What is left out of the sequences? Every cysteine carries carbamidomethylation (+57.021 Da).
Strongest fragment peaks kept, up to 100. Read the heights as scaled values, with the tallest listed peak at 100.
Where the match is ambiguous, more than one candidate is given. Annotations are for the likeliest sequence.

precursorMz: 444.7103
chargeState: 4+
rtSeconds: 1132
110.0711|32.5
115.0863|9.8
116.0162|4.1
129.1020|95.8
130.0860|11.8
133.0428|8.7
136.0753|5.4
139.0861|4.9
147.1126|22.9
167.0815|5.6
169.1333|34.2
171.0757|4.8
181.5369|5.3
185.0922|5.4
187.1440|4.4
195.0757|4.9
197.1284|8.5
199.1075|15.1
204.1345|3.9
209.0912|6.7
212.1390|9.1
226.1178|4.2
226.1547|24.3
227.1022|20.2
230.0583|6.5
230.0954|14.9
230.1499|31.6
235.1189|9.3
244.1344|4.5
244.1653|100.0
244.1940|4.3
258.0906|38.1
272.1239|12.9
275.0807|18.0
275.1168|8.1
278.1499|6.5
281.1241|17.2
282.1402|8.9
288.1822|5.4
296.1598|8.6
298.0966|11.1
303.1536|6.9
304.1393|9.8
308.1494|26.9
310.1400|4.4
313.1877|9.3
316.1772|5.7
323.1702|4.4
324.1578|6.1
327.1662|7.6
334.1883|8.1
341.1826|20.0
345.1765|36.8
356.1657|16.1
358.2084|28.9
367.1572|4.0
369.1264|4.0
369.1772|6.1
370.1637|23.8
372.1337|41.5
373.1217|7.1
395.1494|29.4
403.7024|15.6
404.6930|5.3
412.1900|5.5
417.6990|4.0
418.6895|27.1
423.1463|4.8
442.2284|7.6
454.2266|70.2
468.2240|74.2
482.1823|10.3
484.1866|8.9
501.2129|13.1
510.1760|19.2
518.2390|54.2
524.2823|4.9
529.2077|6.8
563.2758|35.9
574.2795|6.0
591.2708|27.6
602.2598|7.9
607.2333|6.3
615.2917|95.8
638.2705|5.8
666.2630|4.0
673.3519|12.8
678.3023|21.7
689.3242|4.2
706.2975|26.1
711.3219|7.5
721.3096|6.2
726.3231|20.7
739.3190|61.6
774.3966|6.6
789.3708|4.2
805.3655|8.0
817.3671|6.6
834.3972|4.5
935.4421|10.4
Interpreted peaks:
imm(H) 110.0711
y1-H2O 129.1020
y1-NH3 130.0860
imm(C(cam)) 133.0428
y1 147.1126
PV-CO internal 169.1333
PV internal 197.1284
PE-CO internal 199.1075
PE-H2O internal 209.0912
b2-H2O 212.1390
y2-H2O 226.1547
PE internal 227.1022
PC-CO internal 230.0954
b2 230.1499
HP internal 235.1189
y2 244.1653
PC internal 258.0906
CN internal 275.0807
CH internal 298.0966
y5++ 308.1494
PEP internal 324.1578
b3-H2O 327.1662
HPV internal 334.1883
y3-NH3 341.1826
b3 345.1765
y3 358.2084
b6++ 370.1637
PCN internal 372.1337
PCH internal 395.1494
y7-H2O++ 412.1900
b7++ 418.6895
b4 442.2284
b8++ 468.2240
PEPC internal 484.1866
y4-NH3 501.2129
DPCH internal 510.1760
y4 518.2390
PCHPV internal 591.2708
b5 602.2598
y5 615.2917
a6 711.3219
b6-H2O 721.3096
y6-H2O 726.3231
b6 739.3190
b8 935.4421
Candidate: TKDPCHPVPEPCNPK [secure]
Chemical formula: C75H118N22O24S2 | Precursor mass error: -0.6 ppm | Backbone bonds with an ion: 12 of 14 | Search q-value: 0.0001 | From protein: Cornifin-A (Sprr1a, Q62266) | Protein positions: 37-51 | Taxon: Mus musculus | Stretches of unproven order: T1-K2, P9-E10

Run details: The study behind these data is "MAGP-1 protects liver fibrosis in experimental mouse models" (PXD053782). Sampled organism(s): Mus musculus. The sample: material: liver extracellular matrix scaffold; genotype: wild type (Mfap2+/+ littermate); treatment: carbon tetrachloride (CCl4) injection; time: 8 weeks of CCl4; extract: decellularized insoluble matrix, in-solution digest. Digestion of the proteins employed trypsin. The peptide ions were fragmented by HCD; the mass spectrometer was LTQ Orbitrap Elite.